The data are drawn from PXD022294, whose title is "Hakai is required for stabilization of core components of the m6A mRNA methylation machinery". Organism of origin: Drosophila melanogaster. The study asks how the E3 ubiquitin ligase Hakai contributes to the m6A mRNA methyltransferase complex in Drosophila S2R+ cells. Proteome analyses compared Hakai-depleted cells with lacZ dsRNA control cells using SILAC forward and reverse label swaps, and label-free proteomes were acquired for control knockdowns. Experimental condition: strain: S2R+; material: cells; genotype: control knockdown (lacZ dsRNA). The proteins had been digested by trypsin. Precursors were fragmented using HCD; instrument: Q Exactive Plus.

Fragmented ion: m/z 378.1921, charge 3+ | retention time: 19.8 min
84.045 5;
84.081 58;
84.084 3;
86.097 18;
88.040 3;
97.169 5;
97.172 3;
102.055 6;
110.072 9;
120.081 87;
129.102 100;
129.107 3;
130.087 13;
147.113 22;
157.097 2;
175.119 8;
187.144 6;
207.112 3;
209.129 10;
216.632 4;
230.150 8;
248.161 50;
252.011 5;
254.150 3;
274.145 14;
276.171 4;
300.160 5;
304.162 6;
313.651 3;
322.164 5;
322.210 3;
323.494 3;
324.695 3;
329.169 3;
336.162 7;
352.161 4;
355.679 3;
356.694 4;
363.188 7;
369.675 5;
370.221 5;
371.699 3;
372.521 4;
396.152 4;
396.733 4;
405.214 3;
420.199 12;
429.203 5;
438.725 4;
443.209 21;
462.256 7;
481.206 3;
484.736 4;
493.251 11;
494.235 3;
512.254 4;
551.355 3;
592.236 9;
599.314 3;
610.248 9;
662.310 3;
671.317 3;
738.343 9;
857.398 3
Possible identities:
#1 FKEEHVDTK, probability 99%
Molecular formula: C50H77N13O17
Monoisotopic mass: 1131.5560 Da
Precursor mass error: -1.4 ppm
Matched intensity: 73%
Backbone bonds with an ion: 8 of 8
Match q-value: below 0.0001
Species: Drosophila melanogaster
Stretches of unproven order: none
Matched peaks:
y1 147.113
y2 248.161
y3 363.188
y4 462.256
y5 599.314
y5(2+) 300.160
y7 857.398
y7(2+) 429.203
y8(2+) 493.251
y8(3+) 329.169
b2 276.171
b3 405.214
b5 671.317
b5(2+) 336.162
b7(2+) 443.209
y1-18 129.102
y1-17 130.087
y2-18 230.150
y6-18(2+) 355.679
y7-18(2+) 420.199
p-17(3+) 372.521
internal HVD 352.161
internal EEH 396.152
internal EHVD 481.206
immonium E-18 84.045
immonium K-17 84.081
immonium D 88.040
immonium E 102.055
immonium H 110.072
immonium F 120.081